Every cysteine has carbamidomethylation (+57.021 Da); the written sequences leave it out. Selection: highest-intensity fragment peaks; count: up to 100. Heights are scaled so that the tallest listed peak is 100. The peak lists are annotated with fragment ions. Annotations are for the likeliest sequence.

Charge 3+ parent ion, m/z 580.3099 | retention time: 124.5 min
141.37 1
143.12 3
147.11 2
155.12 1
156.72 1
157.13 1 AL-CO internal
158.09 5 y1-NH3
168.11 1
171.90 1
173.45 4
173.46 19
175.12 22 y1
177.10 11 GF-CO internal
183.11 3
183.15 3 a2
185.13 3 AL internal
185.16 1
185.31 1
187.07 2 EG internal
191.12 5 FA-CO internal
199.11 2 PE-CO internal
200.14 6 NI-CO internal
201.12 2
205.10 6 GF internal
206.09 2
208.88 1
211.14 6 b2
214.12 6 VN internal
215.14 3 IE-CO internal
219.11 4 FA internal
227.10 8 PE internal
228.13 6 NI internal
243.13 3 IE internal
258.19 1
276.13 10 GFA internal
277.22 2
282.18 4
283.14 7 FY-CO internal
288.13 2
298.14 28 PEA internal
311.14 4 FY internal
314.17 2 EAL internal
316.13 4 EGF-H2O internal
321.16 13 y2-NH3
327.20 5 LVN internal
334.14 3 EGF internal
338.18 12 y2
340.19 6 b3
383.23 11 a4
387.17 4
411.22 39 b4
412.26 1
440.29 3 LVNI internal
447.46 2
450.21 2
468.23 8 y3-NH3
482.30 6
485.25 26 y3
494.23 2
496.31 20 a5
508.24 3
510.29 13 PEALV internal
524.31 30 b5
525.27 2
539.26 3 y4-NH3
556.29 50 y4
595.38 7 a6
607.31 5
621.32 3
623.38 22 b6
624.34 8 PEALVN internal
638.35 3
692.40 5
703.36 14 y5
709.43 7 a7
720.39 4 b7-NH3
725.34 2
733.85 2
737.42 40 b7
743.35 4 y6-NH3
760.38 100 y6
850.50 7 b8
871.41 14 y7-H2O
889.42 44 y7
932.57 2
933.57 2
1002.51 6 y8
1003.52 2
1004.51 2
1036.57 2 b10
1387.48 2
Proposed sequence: LPEALVNIEGFAFYR
ID confidence: 0.99
Alternative assignments: none close
Mods: none | Calculated mass: 1737.9090 Da | Error: -0.7 ppm | Intensity explained: 86% | Cleavages seen: 13 of 14 | From protein: Leucine-rich repeat domain-containing protein (HMPREF0397_0753, D5RC18) | Organism: Fusobacterium nucleatum | Order not fixed by the main ion series: L1-P2

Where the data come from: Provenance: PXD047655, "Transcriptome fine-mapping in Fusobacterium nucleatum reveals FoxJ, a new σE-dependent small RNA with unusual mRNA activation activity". organism=Fusobacterium nucleatum subsp. nucleatum ATCC 23726. Gel band excision with in-gel trypsin digestion, or reduction/alkylation, acetone precipitation, Lys-C/trypsin digestion of total protein; nanoLC-MS/MS on Orbitrap Fusion ETD with EASY-nLC 1000; MaxQuant label-free quantification. Experimental condition: strain: ATCC 23726; material: cells; genome: NZ_CP028109.1. Proteins were subjected to digestion with trypsin. Spectra were recorded on Orbitrap Fusion using HCD fragmentation.